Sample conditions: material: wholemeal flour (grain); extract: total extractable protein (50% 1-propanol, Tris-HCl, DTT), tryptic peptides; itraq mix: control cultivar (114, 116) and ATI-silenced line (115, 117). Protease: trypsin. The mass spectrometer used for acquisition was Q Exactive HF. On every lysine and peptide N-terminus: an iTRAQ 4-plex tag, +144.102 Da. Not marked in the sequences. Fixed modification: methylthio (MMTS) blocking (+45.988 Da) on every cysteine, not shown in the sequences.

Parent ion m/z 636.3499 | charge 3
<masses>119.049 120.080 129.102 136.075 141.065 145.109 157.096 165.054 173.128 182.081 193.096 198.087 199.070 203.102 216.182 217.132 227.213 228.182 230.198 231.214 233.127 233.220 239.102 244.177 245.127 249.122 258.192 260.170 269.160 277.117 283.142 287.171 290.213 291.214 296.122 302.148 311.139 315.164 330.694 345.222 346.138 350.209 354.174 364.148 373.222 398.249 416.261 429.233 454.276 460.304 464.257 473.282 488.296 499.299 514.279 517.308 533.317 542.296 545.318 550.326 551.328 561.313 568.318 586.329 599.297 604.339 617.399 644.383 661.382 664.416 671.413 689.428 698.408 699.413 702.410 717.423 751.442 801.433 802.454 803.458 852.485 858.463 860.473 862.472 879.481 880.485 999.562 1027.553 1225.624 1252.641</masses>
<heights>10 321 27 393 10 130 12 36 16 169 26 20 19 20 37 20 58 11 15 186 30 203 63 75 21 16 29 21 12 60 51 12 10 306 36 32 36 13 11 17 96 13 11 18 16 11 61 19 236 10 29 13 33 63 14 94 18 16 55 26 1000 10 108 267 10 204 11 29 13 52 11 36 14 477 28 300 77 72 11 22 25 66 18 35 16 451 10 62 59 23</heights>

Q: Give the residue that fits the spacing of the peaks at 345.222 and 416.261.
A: Between the peaks lies a gap of 71.039, matching alanine (A), for which the residue mass is 71.037.

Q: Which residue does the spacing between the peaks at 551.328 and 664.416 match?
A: They sit 113.088 apart, and that matches leucine or isoleucine (L/I) (residue mass 113.084).

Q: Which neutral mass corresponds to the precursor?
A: Using (m/z − 1.00728) × 3, the mass is 1906.028 Da.

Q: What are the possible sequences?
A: ISATSIYFESLPYK
Reliability: secure, 99%
Could also be: none

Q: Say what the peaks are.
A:
Imm-F 120.080
Imm-Y 136.075
intact tag 145.109
a1 230.198
internal FE-CO 249.122
b1 258.192
internal FE 277.117
internal YF-CO 283.142
y1 291.214
internal YF 311.139
b2 345.222
internal FES-H2O 346.138
internal FES 364.148
b3-H2O 398.249
b3 416.261
y2 454.276
b4-H2O 499.299
y7^2+ 514.279
b4 517.308
y3-H2O 533.317
y3 551.328
b5-H2O 586.329
b5 604.339
y4 664.416
a6 689.428
b6-H2O 699.413
b6 717.423
y5 751.442
a7 852.485
b7-H2O 862.472
b7 880.485
a8 999.562
b8 1027.553
b10-H2O 1225.624